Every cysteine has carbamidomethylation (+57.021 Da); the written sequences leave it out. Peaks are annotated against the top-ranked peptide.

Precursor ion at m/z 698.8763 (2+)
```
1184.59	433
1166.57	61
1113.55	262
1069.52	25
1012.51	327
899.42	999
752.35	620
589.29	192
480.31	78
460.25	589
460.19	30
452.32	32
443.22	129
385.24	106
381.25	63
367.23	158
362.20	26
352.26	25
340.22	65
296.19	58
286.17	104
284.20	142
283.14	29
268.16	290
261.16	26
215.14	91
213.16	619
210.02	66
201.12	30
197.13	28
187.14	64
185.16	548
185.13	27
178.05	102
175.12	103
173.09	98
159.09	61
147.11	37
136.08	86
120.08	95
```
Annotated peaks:
175.12	y1 +R
460.25	y4 +PST
589.29	y5 +E
752.35	y6 +Y
899.42	y7 +F
1012.51	y8 +L
1113.55	y9 +T
1184.59	y10 +A
213.16	b2 +VL
284.20	b3 +A
385.24	b4 +T
443.22	y4-NH3
367.23	b4-H2O
480.31	b5-H2O
185.16	a2
173.09	AT internal
185.13	LA internal
187.14	TL-CO internal
197.13	TL-H2O internal
215.14	TL internal
261.16	LF internal
268.16	LAT-H2O internal
286.17	LAT internal
120.08	Imm-F
136.08	Imm-Y
Best match: VLATLFYEPSTR
Conf.: 99%
Elemental formula: C65H101N15O19; Intensity explained: 90%; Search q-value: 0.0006; Protein match: Multifunctional protein pyr1-3 (pyr1-3, P20054)

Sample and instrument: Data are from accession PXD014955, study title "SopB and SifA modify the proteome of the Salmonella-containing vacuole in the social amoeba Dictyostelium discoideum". Species listed for the study: Dictyostelium discoideum and Salmonella enterica subsp. enterica serovar Typhimurium str. 14028S. Experimental condition: fraction: gel slice 1. Enzymatic digestion was performed using trypsin. Run on Q Exactive, fragmented with HCD.